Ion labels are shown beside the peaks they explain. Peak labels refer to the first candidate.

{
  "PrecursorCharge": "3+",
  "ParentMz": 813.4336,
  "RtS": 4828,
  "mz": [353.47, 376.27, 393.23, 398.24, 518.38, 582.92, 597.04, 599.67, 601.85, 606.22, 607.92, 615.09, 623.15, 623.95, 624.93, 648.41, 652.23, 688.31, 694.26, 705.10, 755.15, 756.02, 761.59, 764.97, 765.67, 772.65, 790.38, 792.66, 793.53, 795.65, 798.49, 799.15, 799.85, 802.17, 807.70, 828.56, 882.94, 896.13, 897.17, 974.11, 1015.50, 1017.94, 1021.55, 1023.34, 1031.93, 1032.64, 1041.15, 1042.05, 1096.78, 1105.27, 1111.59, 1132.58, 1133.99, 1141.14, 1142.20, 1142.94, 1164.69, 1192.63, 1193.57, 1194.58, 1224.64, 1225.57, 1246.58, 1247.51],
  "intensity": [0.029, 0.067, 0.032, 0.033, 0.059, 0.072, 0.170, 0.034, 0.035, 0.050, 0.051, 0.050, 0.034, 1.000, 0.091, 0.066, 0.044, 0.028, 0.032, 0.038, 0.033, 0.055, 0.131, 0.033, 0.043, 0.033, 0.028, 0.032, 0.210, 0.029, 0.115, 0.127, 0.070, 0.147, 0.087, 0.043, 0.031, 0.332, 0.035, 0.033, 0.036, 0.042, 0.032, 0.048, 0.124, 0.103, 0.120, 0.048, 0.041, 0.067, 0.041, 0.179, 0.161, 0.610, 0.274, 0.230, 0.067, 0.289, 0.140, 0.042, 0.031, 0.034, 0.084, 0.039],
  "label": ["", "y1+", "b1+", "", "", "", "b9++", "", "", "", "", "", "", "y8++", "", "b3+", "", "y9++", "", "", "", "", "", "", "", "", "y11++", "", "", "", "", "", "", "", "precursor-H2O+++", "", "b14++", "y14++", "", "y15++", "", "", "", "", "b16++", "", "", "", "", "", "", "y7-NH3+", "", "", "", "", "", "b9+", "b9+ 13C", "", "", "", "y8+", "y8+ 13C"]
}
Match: (tmt)-YVRPGGGFEPNFTLFEK(tmt) + a sodium ion in place of a proton (+21.982 Da) (site open)
Match confidence: 90%

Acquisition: Species listed for the study: Homo sapiens and Mus musculus. The sample: material: sorted blood reticulocytes; method: TMT multiplexed, SPS-MS3 with FAIMS; fraction: BPRP fraction 04. The proteins underwent trypsin digestion. The spectra were recorded with CID fragmentation. Low-resolution MS/MS; allow 0.5 m/z on fragment masses.